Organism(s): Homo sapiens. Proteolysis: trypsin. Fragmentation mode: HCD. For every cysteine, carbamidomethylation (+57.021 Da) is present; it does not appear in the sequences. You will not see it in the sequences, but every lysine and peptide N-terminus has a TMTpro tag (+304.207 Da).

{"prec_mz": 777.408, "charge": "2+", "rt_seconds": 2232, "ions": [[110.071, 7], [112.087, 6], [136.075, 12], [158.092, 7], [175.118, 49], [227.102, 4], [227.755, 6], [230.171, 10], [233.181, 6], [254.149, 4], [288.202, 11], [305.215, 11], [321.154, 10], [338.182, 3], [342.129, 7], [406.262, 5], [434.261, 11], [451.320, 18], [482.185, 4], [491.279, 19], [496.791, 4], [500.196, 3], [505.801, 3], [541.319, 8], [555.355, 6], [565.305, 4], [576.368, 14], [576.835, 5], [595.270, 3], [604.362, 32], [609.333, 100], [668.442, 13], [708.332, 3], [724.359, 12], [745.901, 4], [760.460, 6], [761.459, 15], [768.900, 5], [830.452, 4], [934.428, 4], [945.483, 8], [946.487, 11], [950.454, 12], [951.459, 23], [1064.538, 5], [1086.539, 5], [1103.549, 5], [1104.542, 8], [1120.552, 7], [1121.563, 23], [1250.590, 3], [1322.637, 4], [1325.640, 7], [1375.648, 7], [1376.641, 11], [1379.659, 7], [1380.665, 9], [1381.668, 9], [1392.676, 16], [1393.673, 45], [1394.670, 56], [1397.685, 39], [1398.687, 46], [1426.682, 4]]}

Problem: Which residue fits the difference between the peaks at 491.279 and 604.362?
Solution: Peak-to-peak difference 113.083; matches leucine or isoleucine (L/I), residue mass 113.084.

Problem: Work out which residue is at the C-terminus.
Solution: Residue: arginine (R).

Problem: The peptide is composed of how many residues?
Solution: 11 residues in total.

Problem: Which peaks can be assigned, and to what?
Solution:
  175.118 y1
  338.182 y2
  609.333 y5
  724.359 y6
  950.454 y8
  1120.552 y10
  491.279 b2
  604.362 b3
  830.452 b5
  945.483 b6
  1103.549 b8
  158.092 y1-NH3
  321.154 y2-NH3
  406.262 a1
  576.368 a3
  768.900 prec-NH3 2+
  342.129 PED internal
  500.196 PEDGT internal
  112.087 imm(R-NH3)
  136.075 imm(Y)
  305.215 tag ion

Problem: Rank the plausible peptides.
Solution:
1. EGLPEDGTLYR [99%]

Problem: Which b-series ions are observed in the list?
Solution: b2, b3, b5, b6 and b8.

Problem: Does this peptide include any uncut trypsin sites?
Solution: Zero missed sites.

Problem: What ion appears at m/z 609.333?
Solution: At m/z 609.333 the ion is y5, which denotes the last 5 residues (GTLYR), charge 1+.